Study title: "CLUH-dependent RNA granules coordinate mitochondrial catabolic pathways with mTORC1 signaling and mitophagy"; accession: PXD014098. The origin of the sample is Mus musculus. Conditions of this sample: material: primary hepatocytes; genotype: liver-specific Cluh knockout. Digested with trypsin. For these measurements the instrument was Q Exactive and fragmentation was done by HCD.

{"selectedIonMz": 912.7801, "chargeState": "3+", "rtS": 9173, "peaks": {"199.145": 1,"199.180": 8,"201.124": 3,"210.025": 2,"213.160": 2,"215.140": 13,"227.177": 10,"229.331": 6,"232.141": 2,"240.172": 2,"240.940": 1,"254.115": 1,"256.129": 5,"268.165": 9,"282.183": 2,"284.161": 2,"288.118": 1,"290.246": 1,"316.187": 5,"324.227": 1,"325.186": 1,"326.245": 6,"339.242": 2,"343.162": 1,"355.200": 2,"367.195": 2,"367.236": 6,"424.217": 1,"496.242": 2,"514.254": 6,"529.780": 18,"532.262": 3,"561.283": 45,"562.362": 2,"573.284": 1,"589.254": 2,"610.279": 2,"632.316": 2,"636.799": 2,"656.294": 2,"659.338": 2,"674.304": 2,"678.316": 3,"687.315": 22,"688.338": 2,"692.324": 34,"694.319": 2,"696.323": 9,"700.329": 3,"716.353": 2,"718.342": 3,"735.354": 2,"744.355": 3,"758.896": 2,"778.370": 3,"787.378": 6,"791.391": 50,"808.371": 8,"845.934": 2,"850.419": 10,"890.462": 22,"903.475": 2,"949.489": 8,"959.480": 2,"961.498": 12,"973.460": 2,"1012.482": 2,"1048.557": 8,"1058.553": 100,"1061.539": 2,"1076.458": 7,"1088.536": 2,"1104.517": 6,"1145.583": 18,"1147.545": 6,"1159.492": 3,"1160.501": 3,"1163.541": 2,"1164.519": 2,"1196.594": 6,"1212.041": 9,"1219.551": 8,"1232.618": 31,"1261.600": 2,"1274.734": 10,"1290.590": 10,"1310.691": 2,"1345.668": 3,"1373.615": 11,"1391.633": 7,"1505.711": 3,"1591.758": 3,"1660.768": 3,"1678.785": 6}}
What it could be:
1. TITSQ(+0.98)WKEEDATLSSPAVVMPTMGR: near certain, 98%
Modified residues: deamidation on Q5
Share of listed intensity explained: 73%
Protein's organism: Mus musculus
Observed mass: 2735.318 Da
Assigned peaks: internal VV at 199.145 | internal LS at 201.124 | b2 at 215.140 | y2 at 232.141 | internal SPA at 256.129 | internal PAV at 268.165 | internal DAT at 288.118 | b3 at 316.187 | internal SSPA at 343.162 | internal SPAV at 355.200 | internal PAVV at 367.236 | b5-18 at 514.254 | y10^2 at 529.780 | b5 at 532.262 | y5 at 561.283 | b10^2 at 610.279 | b11-18^2 at 636.799 | b12-18^2 at 687.315 | y6 at 692.324 | b12^2 at 696.323 | b6-18 at 700.329 | b6 at 718.342 | b13-17^2 at 744.355 | b14-18^2 at 787.378 | y7 at 791.391 | y8 at 890.462 | y9 at 961.498 | y10 at 1058.553 | b20^2 at 1088.536 | b9 at 1104.517 | y11 at 1145.583 | b10 at 1219.551 | y12 at 1232.618 | y23^2 at 1261.600 | b11 at 1290.590 | b12-18 at 1373.615 | b12 at 1391.633 | b14 at 1591.758 | b15-18 at 1660.768 | b15 at 1678.785